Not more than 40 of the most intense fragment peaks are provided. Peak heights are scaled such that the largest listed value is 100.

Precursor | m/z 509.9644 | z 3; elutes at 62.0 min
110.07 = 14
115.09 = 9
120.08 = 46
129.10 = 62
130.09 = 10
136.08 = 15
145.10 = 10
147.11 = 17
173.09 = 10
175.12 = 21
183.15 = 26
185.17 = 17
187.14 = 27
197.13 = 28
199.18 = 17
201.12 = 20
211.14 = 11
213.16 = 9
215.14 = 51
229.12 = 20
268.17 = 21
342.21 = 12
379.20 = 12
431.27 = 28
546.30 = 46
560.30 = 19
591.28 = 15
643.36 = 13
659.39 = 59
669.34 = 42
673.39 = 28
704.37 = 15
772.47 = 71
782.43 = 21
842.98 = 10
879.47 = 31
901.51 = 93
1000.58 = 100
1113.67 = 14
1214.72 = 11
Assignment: ELATIVEIIDQKR
Match confidence: 99%
Alternative assignments: -
PTMs: none
Elemental formula: C67H118N18O22
Calculated monoisotopic mass: 1526.8668 Da
Error: +3.0 ppm
Backbone bonds with an ion: 9 of 12
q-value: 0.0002
Protein match: Large ribosomal subunit protein eL14 (RPL14, A0A1D8PFL9)
Protein positions: 25-37
Protein's organism: Candida albicans
Neutral mass: 1526.871 Da
Order not fixed by the main ion series: E1-A3, Q11-K12
Annotated peaks: {"y8": 1000.58, "y7": 901.51, "y6": 772.47, "y5": 659.39, "a2": 215.14, "y4": 546.30, "y3": 431.27, "y1": 175.12, "internal-VE-CO": 201.12, "internal-VE": 229.12, "internal-IV-CO": 185.17, "y9": 1113.67, "internal-IVE": 342.21, "y10": 1214.72, "internal-AT-CO": 145.10, "internal-AT": 173.09, "internal-IV": 213.16}

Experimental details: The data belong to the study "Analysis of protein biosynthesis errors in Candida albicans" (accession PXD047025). In terms of species, the sample is from Candida albicans. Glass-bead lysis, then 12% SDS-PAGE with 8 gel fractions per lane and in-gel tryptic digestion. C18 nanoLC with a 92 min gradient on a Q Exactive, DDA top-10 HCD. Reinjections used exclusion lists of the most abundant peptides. The sample: strain: T0; genotype: wild type; material: cells; medium: YPD; time: exponential phase (OD 1.0-1.5). The peptides come from proteins digested with trypsin. Instrument | Q Exactive.